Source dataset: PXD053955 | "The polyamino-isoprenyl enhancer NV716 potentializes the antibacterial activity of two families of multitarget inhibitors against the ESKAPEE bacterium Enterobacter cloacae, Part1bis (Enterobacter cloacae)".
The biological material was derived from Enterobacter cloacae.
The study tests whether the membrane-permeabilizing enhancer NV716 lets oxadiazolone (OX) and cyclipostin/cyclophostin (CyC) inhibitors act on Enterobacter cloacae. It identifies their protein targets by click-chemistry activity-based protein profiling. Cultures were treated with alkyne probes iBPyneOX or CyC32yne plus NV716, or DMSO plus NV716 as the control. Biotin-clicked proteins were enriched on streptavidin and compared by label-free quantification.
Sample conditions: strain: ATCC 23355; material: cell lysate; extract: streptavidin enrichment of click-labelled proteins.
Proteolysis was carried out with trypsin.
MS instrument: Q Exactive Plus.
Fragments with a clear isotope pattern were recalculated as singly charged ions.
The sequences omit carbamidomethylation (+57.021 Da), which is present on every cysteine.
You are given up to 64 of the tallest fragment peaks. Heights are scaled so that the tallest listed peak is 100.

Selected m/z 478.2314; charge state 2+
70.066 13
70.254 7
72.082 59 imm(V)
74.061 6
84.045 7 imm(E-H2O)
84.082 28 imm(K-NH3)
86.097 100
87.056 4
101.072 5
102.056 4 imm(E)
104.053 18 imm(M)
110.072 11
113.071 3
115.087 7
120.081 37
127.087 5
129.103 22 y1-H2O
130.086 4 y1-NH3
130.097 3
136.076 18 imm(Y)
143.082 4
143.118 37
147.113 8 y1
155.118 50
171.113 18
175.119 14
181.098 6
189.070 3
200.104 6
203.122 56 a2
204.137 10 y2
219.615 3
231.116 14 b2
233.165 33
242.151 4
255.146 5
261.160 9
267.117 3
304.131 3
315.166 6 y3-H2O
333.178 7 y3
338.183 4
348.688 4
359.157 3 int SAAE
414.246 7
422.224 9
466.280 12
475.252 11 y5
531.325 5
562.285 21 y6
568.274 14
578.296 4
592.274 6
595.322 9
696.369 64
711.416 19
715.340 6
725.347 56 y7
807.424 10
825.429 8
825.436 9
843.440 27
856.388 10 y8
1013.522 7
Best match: VMYSAAEGK
Confidence: 99%
PTMs: none; Calculated monoisotopic mass: 954.4481 Da; Precursor error: +0.2 ppm; Bond coverage: 7 of 8; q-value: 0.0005; Source protein: 3'(2'),5'-bisphosphate nucleotidase CysQ (cysQ, A0A427KQH5); Precursor neutral mass: 954.448 Da; Residues whose order the peaks leave open: none